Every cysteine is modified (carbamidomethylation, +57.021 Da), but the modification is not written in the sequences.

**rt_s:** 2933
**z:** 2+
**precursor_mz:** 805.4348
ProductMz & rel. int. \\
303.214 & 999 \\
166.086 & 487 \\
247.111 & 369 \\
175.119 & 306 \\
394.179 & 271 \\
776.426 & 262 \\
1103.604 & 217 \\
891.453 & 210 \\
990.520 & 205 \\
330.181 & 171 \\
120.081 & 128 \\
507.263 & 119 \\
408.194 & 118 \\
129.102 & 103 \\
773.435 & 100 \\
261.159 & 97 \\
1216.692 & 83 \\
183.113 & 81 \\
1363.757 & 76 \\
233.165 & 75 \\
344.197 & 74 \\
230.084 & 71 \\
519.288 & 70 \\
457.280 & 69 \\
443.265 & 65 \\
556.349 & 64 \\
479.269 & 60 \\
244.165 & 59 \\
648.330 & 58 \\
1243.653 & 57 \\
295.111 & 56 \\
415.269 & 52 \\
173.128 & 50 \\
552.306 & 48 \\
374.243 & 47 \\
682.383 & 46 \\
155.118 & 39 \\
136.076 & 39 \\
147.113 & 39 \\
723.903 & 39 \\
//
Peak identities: 120.081 = Imm-F; 175.119 = y1+; 183.113 = b2-CH4SO+; 233.165 = int(FL-CO); 247.111 = b2+; 261.159 = int(FL); 295.111 = int(M(ox)F); 303.214 = y2+; 330.181 = b3-CH4SO+; 374.243 = int(FLL); 394.179 = b3+; 408.194 = int(M(ox)FL); 443.265 = b4-CH4SO+; 479.269 = a4+; 507.263 = b4+; 519.288 = y4+; 552.306 = y9++; 556.349 = b5-CH4SO+; 648.330 = y5+; 682.383 = y11++; 773.435 = prec-CH4SO++; 776.426 = y6+; 891.453 = y7+; 990.520 = y8+; 1103.604 = y9+; 1216.692 = y10+; 1243.653 = b11-CH4SO+; 1363.757 = y11+
Peptide call: VM(ox)FLLVDKETDKR (prob. 99%)
PTMs: oxidation on M2; Theoretical neutral mass: 1608.8545 Da; Intensity explained: 80%; Cleavages seen: 10 of 12; Neutral mass: 1608.855 Da

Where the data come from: In terms of species, the sample is from Homo sapiens. Digestion: trypsin. Fragmented by HCD.